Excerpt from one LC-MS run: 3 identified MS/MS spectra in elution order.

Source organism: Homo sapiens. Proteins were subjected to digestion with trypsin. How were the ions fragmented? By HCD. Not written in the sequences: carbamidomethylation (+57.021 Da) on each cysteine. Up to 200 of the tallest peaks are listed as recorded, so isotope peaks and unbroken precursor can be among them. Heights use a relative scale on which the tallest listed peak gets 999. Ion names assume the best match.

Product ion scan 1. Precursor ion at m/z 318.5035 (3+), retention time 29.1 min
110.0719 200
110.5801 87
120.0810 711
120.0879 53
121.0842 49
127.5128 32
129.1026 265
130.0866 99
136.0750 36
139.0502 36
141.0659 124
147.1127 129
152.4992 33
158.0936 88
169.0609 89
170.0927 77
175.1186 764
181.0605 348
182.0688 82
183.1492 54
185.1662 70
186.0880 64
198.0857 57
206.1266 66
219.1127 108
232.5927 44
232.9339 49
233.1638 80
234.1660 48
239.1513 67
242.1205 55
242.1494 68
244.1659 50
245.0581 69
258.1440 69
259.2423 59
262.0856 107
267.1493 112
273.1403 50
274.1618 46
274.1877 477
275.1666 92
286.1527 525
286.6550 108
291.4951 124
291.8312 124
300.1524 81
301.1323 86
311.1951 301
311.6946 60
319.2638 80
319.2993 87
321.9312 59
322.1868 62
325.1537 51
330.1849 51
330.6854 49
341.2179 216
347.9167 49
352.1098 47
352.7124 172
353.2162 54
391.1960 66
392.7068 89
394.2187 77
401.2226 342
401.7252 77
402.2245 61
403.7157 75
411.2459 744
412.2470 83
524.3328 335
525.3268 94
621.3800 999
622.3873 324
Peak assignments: 110.0719: imm. H | 158.0936: a2 | 169.0609: b2-NH3 | 175.1186: y1 | 186.0880: b2 | 206.1266: y3 2+ | 262.0856: internal NM(+15.99) | 274.1877: y2 | 311.1951: y5 2+ | 311.6946: y5 2+ isotope | 394.2187: y3-NH3 | 411.2459: y3 | 412.2470: y3 isotope | 524.3328: y4 | 621.3800: y5 | 622.3873: y5 isotope
Candidate sequences:
1. ANM(+15.99)PLHVR [high, 99%]

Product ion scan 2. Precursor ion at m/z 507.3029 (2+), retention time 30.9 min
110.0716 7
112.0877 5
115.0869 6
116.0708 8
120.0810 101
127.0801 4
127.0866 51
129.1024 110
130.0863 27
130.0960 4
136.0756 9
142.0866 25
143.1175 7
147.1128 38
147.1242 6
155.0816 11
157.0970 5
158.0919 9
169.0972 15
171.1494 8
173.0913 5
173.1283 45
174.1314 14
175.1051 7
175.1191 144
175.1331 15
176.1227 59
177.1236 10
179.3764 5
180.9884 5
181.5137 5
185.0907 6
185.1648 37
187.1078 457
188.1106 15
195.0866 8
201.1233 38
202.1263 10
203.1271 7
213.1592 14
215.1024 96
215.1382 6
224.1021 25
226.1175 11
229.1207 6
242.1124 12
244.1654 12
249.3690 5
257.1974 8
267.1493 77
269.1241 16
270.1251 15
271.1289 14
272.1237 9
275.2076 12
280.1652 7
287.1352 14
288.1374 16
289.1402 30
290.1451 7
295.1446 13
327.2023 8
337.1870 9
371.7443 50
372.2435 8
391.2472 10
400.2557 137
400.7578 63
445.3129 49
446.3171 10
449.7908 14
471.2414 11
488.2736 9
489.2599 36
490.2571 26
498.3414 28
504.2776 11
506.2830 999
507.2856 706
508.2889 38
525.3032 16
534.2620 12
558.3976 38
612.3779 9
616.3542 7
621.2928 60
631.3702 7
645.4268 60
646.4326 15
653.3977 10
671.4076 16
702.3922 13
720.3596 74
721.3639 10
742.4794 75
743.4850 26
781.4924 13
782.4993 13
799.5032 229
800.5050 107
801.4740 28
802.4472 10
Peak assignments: 127.0866: internal GP-CO | 129.1024: y1-H2O | 130.0863: y1-NH3 | 147.1128: y1 | 155.0816: internal GP | 157.0970: internal VG | 173.1283: internal SL-CO | 174.1314: internal SL-CO isotope | 185.0907: internal PS | 187.1078: a2 | 188.1106: a2 isotope | 201.1233: internal SL | 202.1263: internal SL isotope | 215.1024: b2 | 224.1021: internal GPS-H2O | 242.1124: internal GPS | 257.1974: y2-H2O | 272.1237: b3 | 275.2076: y2 | 371.7443: y7 2+ | 372.2435: y7 2+ isotope | 391.2472: y8-H2O 2+ | 400.2557: y8 2+ | 400.7578: y8 2+ isotope | 445.3129: y4 | 446.3171: y4 isotope | 449.7908: y9 2+ | 558.3976: y5 | 645.4268: y6 | 646.4326: y6 isotope | 742.4794: y7 | 743.4850: y7 isotope | 781.4924: y8-H2O | 799.5032: y8 | 800.5050: y8 isotope
Candidate sequences:
1. DVGPSLGLKK [high, 99%]

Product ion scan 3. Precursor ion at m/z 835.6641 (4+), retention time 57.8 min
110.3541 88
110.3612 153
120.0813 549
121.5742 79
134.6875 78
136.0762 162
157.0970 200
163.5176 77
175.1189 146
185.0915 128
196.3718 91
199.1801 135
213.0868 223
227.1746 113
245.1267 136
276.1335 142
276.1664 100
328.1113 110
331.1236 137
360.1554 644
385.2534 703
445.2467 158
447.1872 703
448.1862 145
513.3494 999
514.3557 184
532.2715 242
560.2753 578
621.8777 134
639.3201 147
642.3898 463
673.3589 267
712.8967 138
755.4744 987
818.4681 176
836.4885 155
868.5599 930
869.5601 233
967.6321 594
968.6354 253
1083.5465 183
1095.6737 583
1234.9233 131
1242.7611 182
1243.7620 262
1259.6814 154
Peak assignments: 120.0813: imm. F | 136.0762: imm. Y | 157.0970: a2 | 175.1189: y1 | 185.0915: b2 | 199.1801: internal II-CO | 213.0868: internal PD | 227.1746: internal II | 245.1267: internal PF | 276.1335: internal FQ | 331.1236: internal TDN | 360.1554: internal PFD | 385.2534: y3 | 447.1872: b4 | 448.1862: b4 isotope | 513.3494: y4 | 514.3557: y4 isotope | 532.2715: a5 | 560.2753: b5 | 621.8777: y10 2+ | 642.3898: y5 | 673.3589: b6 | 755.4744: y6 | 868.5599: y7 | 869.5601: y7 isotope | 967.6321: y8 | 968.6354: y8 isotope | 1095.6737: y9 | 1242.7611: y10 | 1243.7620: y10 isotope
Candidate sequences:
1. SPFDIITDNPDM(+15.99)NTEDYLFQVILEKPIR [fairly high, 90%]